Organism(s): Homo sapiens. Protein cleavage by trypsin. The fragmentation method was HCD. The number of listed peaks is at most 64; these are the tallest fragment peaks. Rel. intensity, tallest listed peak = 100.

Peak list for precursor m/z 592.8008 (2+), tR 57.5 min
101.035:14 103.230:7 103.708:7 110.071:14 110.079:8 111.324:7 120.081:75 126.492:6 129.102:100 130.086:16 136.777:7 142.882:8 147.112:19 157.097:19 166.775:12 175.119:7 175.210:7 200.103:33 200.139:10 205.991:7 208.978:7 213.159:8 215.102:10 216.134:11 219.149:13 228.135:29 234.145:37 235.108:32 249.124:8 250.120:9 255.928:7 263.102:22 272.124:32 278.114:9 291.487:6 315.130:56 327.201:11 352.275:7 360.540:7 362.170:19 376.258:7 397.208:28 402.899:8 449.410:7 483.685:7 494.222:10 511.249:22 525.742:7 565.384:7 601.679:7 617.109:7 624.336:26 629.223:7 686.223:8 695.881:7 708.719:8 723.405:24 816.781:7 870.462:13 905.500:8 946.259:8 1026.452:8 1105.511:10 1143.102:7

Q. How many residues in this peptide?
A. 10 residues in total.

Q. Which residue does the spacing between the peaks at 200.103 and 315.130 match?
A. The difference is 115.027, which corresponds to aspartate (D), residue mass 115.027.

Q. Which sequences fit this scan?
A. (+43.01)-GVDFVLNYSK
Conf.: confident
Alternative assignments: none

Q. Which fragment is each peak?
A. y1-H2O+ 129.102, imm F 120.081, b3+ 315.130, y2+ 234.145, b2+ 200.103, y3+ 397.208, y5+ 624.336, y6+ 723.405, y4+ 511.249, y1+ 147.112, internal-VDF 362.170, y1-NH3+ 130.086, b1+ 101.035, y2-H2O+ 216.134, internal-VLN 327.201, y4-NH3+ 494.222

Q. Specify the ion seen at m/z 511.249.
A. The peak at m/z 511.249 belongs to y4+, i.e. the last 4 residues (NYSK), charge 1+.

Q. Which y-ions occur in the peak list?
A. y1, y2, y3, y4, y5 and y6.

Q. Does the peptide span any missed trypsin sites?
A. None were missed.